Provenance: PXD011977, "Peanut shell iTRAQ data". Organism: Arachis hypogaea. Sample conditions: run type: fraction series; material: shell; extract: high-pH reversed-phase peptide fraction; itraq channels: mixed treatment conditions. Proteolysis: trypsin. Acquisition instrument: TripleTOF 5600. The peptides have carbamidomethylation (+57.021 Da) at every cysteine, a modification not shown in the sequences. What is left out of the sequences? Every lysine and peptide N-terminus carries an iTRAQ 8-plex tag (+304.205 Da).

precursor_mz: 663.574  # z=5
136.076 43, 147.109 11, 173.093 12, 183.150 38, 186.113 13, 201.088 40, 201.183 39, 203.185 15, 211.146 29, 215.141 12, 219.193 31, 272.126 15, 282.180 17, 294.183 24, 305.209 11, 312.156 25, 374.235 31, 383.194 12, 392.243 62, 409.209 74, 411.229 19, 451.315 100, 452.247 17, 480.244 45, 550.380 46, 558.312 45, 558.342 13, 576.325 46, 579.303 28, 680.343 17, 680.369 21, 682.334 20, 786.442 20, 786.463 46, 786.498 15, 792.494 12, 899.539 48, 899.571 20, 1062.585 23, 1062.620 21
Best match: SPSPLLYPPVDAVTPLAEAEAVELVK
Probability correct: 90%
Alternatives: nothing close
Theoretical neutral mass: 3312.8682 Da; Share of listed intensity explained: 46%; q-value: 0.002; Species: Arachis hypogaea; Precursor neutral mass: 3312.834 Da; Order not fixed by the main ion series: P2-S3, P4-L5, P8-V22, E23-L24
Annotated peaks: imm Y (136.076), PLA internal (282.180), tag ion (305.209), b(1) (392.243), y(1) (451.315), PPVDA internal (480.244), y(2) (550.380), b(3)-H2O (558.312), b(3) (576.325), b(5) (786.463), y(4) (792.494), b(6) (899.539), b(7) (1062.620)